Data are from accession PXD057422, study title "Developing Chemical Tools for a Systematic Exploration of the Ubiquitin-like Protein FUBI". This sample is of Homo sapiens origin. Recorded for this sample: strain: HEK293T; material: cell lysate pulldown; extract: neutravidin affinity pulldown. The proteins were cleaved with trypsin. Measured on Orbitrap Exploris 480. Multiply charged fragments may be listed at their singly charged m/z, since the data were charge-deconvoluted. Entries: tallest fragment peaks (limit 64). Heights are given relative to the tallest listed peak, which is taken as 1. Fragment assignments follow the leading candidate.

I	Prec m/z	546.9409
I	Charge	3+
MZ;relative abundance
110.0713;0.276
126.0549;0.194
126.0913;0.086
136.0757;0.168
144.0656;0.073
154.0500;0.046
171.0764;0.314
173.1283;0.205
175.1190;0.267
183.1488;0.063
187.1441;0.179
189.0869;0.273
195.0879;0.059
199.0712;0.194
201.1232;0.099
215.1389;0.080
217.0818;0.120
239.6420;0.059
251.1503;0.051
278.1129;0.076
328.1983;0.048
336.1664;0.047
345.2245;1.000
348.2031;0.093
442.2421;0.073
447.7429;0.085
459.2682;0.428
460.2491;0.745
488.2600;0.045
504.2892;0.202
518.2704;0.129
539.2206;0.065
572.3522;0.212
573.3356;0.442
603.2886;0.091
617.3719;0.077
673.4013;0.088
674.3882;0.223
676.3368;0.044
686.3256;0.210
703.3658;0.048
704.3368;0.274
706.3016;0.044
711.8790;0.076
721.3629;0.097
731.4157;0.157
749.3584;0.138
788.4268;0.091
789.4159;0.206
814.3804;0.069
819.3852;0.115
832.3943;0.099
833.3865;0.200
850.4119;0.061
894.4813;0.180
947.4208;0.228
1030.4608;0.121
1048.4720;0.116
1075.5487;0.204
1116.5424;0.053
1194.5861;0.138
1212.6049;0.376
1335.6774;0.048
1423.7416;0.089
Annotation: none made
First choice: unassigned
Observed mass: 1637.801 Da